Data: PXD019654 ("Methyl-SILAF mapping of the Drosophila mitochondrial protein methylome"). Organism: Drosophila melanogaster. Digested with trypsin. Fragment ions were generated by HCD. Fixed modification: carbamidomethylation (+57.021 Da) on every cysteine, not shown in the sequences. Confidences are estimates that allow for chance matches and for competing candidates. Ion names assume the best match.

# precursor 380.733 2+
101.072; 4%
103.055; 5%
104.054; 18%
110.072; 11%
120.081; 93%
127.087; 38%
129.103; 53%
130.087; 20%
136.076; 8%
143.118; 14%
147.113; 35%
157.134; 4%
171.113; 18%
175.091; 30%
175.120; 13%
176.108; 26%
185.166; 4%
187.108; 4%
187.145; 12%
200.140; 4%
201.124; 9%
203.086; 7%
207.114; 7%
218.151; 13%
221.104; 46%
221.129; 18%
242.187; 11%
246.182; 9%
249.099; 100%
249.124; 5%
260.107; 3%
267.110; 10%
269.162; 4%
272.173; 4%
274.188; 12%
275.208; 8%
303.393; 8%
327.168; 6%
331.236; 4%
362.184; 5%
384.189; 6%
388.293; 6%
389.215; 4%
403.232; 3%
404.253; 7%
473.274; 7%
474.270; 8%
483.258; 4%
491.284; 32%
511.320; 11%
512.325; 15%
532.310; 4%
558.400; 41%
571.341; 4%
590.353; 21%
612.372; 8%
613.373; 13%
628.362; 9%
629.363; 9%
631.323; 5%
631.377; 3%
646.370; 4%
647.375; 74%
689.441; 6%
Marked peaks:
129.103 y1-H2O
130.087 y1-NH3
143.118 a2
147.113 y1
171.113 b2
242.187 a3
246.182 y2
404.253 y4
473.274 y5-H2O
491.284 y5
590.353 y6
629.363 y7-H2O
647.375 y7
Peptide call: LGVSGTVK
Estimated probability: 99%
Other candidates: -
Molecular formula: C33H61N9O11; Theoretical neutral mass: 759.4491 Da; Explained intensity: 31%; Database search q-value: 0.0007; Precursor neutral mass: 759.451 Da